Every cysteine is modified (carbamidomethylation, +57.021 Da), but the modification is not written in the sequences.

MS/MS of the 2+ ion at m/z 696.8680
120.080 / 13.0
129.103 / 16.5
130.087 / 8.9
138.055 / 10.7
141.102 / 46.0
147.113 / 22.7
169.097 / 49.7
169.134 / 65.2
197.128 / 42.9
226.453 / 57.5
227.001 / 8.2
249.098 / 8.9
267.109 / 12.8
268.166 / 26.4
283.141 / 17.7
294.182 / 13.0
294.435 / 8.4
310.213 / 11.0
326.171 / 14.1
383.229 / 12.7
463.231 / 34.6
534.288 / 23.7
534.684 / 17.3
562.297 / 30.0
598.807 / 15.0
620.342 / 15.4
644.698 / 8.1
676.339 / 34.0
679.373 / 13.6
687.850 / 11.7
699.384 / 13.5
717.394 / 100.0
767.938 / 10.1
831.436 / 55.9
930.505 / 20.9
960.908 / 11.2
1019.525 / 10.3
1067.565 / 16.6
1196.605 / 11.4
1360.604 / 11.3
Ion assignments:
* 120.080 = imm(F)
* 129.103 = y1-H2O
* 130.087 = y1-NH3
* 147.113 = y1
* 169.134 = a2
* 197.128 = b2
* 249.098 = int(EH-H2O)
* 267.109 = int(EH)
* 294.182 = y2
* 326.171 = b3
* 463.231 = b4
* 534.288 = y9^2+
* 562.297 = b5
* 598.807 = y10^2+
* 620.342 = y5
* 676.339 = b6
* 699.384 = y6-H2O
* 717.394 = y6
* 831.436 = y7
* 930.505 = y8
* 1067.565 = y9
* 1196.605 = y10
What it could be: {"PVEHVNPPQTFK": "confident, 99%"}
Modifications: none | Calculated monoisotopic mass: 1391.7197 Da | Explained intensity: 63% | Backbone bonds with an ion: 8 of 11 | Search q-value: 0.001 | Neutral mass: 1391.721 Da

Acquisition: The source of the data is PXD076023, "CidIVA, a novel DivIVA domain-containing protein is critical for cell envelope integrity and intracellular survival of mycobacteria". The sample: organism: Mycobacterium smegmatis; material: cell lysate immunoprecipitate; treatment: anti-FLAG pull-down; time: 12 h growth. Cleavage enzyme: trypsin. Precursors were fragmented using HCD; instrument: orbitrap.